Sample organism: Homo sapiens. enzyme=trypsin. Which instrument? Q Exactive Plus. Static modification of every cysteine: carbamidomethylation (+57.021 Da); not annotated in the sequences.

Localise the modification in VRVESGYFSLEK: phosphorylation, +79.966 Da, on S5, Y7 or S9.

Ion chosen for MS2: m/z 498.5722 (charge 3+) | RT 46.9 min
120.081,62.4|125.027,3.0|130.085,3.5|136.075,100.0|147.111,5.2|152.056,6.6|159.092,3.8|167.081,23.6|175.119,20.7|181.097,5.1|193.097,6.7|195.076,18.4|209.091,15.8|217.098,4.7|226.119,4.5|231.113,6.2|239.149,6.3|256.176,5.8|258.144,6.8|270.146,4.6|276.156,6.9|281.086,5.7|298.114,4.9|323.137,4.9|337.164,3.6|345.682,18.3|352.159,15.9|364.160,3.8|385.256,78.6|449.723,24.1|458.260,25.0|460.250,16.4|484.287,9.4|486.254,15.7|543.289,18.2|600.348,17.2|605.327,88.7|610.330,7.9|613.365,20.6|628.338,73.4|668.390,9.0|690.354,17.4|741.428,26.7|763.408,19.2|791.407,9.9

The observation of y5²⁺ at 352.159 and b7 at 791.407 is consistent with S9 and inconsistent with Y7. Judged by y5²⁺ at 352.159, b6 at 628.338 and b7 at 791.407, the fit is to S9 and not to S5. The residue carrying it is S9: VRVESGYFS(+79.97)LEK.

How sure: very strong, 99%
Fragment matches: {"b2-NH3²⁺": 120.081, "y1-NH3": 130.085, "immonium Y": 136.075, "y1": 147.111, "b2-NH3": 239.149, "b2": 256.176, "y2-H2O": 258.144, "y2": 276.156, "y5²⁺": 352.159, "y4-H3PO4": 458.260, "b4": 484.287, "a6": 600.348, "y5-H3PO4": 605.327, "b6-H2O": 610.330, "b6": 628.338, "a7": 763.408, "b7": 791.407}